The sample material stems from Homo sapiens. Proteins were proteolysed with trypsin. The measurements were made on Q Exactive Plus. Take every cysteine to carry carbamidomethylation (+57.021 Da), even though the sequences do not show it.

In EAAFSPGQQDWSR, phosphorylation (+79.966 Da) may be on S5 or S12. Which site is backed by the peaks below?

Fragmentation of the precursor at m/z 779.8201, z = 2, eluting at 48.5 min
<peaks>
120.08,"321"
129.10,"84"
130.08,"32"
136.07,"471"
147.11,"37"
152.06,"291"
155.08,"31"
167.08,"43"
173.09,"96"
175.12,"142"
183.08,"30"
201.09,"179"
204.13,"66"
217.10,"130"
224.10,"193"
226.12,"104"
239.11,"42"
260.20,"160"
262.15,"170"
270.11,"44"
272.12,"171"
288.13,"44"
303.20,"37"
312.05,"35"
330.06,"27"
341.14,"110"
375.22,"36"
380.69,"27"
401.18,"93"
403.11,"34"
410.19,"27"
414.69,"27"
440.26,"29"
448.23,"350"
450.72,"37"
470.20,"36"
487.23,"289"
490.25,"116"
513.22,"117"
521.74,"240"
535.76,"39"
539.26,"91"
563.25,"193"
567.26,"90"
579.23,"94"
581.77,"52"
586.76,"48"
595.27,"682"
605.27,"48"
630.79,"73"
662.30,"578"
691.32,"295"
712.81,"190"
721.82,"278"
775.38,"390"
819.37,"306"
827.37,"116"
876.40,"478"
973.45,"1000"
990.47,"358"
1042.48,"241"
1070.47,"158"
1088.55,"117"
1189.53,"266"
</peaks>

S5 carries the modification: EAAFS[Phospho]PGQQDWSR. The ions y3 at 448.23, y7 at 876.40 and y8 at 973.45 fit S5 and not S12.

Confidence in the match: 99%
Annotation:
imm F 120.08
internal PG 155.08
a2 173.09
y1 175.12
b2-H2O 183.08
b2 201.09
y2 262.15
b3 272.12
b4-H2O 401.18
y6^2+ 410.19
y3 448.23
y8^2+ 487.23
y9-H3PO4^2+ 521.74
y4 563.25
y10-H3PO4^2+ 595.27
y11-H3PO4^2+ 630.79
y5 691.32
y6 819.37
y7 876.40
y8 973.45
y10-H3PO4 1189.53